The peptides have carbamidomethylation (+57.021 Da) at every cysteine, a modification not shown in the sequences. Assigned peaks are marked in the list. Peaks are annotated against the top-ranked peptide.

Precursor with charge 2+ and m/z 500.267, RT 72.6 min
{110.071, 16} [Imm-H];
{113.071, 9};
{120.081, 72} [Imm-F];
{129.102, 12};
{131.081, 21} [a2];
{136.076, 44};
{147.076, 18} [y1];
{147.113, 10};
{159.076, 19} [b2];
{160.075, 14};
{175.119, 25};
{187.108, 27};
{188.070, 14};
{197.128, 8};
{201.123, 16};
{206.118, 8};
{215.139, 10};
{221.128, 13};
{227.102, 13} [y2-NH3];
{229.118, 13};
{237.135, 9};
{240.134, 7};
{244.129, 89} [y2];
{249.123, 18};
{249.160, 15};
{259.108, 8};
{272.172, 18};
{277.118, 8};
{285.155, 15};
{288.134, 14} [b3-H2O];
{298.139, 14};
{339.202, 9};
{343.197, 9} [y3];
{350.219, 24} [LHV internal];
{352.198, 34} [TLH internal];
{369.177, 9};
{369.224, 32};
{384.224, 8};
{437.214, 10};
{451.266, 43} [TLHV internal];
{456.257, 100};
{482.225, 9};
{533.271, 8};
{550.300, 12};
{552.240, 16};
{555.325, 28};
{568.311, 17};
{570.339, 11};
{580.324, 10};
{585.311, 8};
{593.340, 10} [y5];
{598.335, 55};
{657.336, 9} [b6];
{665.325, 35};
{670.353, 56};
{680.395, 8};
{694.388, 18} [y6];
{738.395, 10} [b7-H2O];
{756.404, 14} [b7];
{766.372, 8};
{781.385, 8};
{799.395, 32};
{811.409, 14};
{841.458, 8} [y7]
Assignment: GTFTLHVPQ
How sure: secure
Mods: none | Calculated monoisotopic mass: 998.5185 Da | Intensity explained: 34% | Organism: Homo sapiens | Measured neutral mass: 998.519 Da | Peptide ends: one end was not made by the enzyme

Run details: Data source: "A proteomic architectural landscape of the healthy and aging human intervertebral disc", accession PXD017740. The sample material stems from Homo sapiens. Conditions of this sample: material: intervertebral disc; extract: 4M guanidine hydrochloride extract, tryptic peptides; fraction: high pH reversed-phase fraction 2. enzyme=trypsin. Acquisition: HCD on Orbitrap Fusion Lumos.